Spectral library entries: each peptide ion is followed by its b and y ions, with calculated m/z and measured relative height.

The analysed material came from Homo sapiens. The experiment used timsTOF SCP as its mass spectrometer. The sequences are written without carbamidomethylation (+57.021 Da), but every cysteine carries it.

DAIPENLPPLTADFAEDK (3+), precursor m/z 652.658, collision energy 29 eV
300.155|62 [b_3]
448.703|49 [y_8²⁺]
462.219|56 [y_4]
526.251|28 [b_5]
553.772|51 [y_10²⁺]
602.298|100 [y_11²⁺]
609.288|30 [y_5]
640.294|53 [b_6]
715.862|51 [y_13²⁺]
724.315|28 [y_6]
753.378|63 [b_7]
795.352|20 [y_7]
828.909|100 [y_15²⁺]
850.430|43 [b_8]
885.451|67 [y_16²⁺]
896.400|75 [y_8]
1009.484|42 [y_9]
1106.536|33 [y_10]
1203.589|44 [y_11]

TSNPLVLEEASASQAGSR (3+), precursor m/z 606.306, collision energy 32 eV
319.172|34 [y_3]
390.210|59 [y_4]
400.183|100 [b_4]
513.267|77 [b_5]
518.268|71 [y_5]
603.291|83 [y_12²⁺]
605.300|51 [y_6]
612.335|94 [b_6]
676.337|79 [y_7]
725.419|69 [b_7]
763.369|31 [y_8]
834.406|28 [y_9]
854.462|38 [b_8]
858.432|41 [y_17²⁺]
1205.576|85 [y_12]

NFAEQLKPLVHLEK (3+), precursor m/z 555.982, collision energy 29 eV
389.239|89 [y_3]
418.255|100 [y_7²⁺]
667.396|77 [y_11²⁺]
702.914|83 [y_12²⁺]
776.448|75 [y_13²⁺]
835.504|52 [y_7]

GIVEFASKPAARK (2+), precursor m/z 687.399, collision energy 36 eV
270.181|54 [b_3]
303.214|65 [y_2]
399.224|53 [b_4]
542.341|70 [y_5]
546.292|72 [b_5]
617.329|6 [b_6]
670.436|56 [y_6]
704.361|17 [b_7]
757.468|100 [y_7]
828.505|53 [y_8]
975.573|37 [y_9]
1104.616|81 [y_10]

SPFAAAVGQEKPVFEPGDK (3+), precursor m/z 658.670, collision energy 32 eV
262.140|36 [y_2]
332.160|53 [b_3]
403.198|63 [b_4]
416.214|80 [y_4]
444.727|58 [y_8²⁺]
474.235|28 [b_5]
545.257|17 [y_5]
545.272|59 [b_6]
644.340|51 [b_7]
665.836|100 [y_12²⁺]
692.325|46 [y_6]
701.362|30 [b_8]
715.370|80 [y_13²⁺]
715.377|26 [b_14²⁺]
750.888|61 [y_14²⁺]
786.407|73 [y_15²⁺]
791.393|37 [y_7]
821.925|87 [y_16²⁺]
829.420|22 [b_9]
888.446|56 [y_8]
895.460|84 [y_17²⁺]
958.463|18 [b_10]

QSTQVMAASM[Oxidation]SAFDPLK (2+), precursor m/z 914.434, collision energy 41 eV
317.146|40 [b_3]
357.250|43 [y_3]
445.204|22 [b_4]
472.277|48 [y_4]
544.273|100 [b_5]
619.345|33 [y_5]
675.313|21 [b_6]
690.382|23 [y_6]
746.350|27 [b_7]
777.414|12 [y_7]
817.387|29 [b_8]
924.450|33 [y_8]
1011.482|42 [y_9]
1051.455|23 [b_10]
1082.519|15 [y_10]
1153.556|26 [y_11]
1284.596|13 [y_12]
1471.619|4 [b_14]

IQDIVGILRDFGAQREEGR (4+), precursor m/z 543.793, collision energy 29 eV
232.140|78 [y_2]
357.177|68 [b_3]
361.183|77 [y_3]
423.215|75 [y_7²⁺]
525.260|100 [y_9²⁺]
582.773|47 [y_10²⁺]
845.422|59 [y_7]
966.008|46 [y_17²⁺]

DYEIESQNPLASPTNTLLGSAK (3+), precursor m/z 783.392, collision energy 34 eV
279.098|92 [b_2]
408.140|84 [b_3]
475.287|50 [y_5]
501.285|73 [y_10²⁺]
521.224|59 [b_4]
544.801|87 [y_11²⁺]
588.372|100 [y_6]
650.267|40 [b_5]
685.388|59 [y_14²⁺]
737.299|33 [b_6]
742.409|60 [y_15²⁺]
904.510|71 [y_9]
979.400|53 [b_8]
1001.563|32 [y_10]
1035.539|70 [y_20²⁺]
1088.595|19 [y_11]
1159.632|73 [y_12]
1483.812|7 [y_15]

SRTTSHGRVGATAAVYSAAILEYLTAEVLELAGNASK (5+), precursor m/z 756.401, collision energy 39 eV
419.225|100 [y_4]
476.246|64 [y_5]
520.273|66 [b_10²⁺]
547.283|31 [y_6]
601.325|59 [y_12²⁺]
641.834|70 [b_13²⁺]
660.367|81 [y_7]
677.353|47 [b_14²⁺]
726.887|72 [b_15²⁺]
789.410|47 [y_8]
808.419|54 [b_16²⁺]
851.935|86 [b_17²⁺]
887.453|72 [b_18²⁺]
902.494|55 [y_9]
922.972|46 [b_19²⁺]
979.514|62 [b_20²⁺]
1001.563|14 [y_10]
1130.605|83 [y_11]
1201.642|6 [y_12]
1302.690|49 [y_13]

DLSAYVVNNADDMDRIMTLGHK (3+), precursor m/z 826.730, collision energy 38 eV
284.172|61 [y_2]
316.150|53 [b_3]
550.251|62 [b_5]
649.319|69 [b_6]
686.365|46 [y_6]
748.388|58 [b_7]
865.901|100 [y_15²⁺]
915.435|15 [y_16²⁺]
964.969|77 [y_17²⁺]
1047.510|78 [b_10]
1082.020|61 [y_19²⁺]

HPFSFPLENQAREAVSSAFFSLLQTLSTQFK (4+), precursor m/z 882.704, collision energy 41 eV
235.119|46 [b_2]
294.181|41 [y_2]
422.240|30 [y_3]
478.237|59 [b_8²⁺]
523.287|15 [y_4]
589.843|100 [y_10²⁺]
610.320|35 [y_5]
633.359|50 [y_11²⁺]
706.893|39 [y_12²⁺]
723.404|29 [y_6]
812.897|42 [b_14²⁺]
824.451|74 [y_7]
859.462|78 [y_15²⁺]
862.431|4 [b_15²⁺]
905.947|10 [b_16²⁺]
949.463|46 [b_17²⁺]
952.510|31 [y_8]
952.512|33 [y_17²⁺]
984.982|57 [b_18²⁺]
1058.516|24 [b_19²⁺]
1065.594|34 [y_9]
1178.678|46 [y_10]
1265.710|5 [y_11]
1288.650|26 [b_23²⁺]

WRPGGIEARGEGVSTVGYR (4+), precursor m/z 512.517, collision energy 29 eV
334.187|100 [b_6²⁺]
343.188|57 [b_2]
395.204|29 [y_3]
494.272|18 [y_4]
497.262|58 [b_4]
512.278|65 [b_9²⁺]
540.789|48 [b_10²⁺]
595.320|26 [y_5]
633.821|47 [b_12²⁺]
682.352|48 [y_6]
683.355|19 [b_13²⁺]
777.395|32 [b_15²⁺]
796.410|10 [b_7]

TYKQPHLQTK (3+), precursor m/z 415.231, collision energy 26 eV
376.219|77 [y_3]
489.303|66 [y_4]
490.288|100 [y_8²⁺]
618.325|37 [b_5]
626.362|68 [y_5]
723.415|61 [y_6]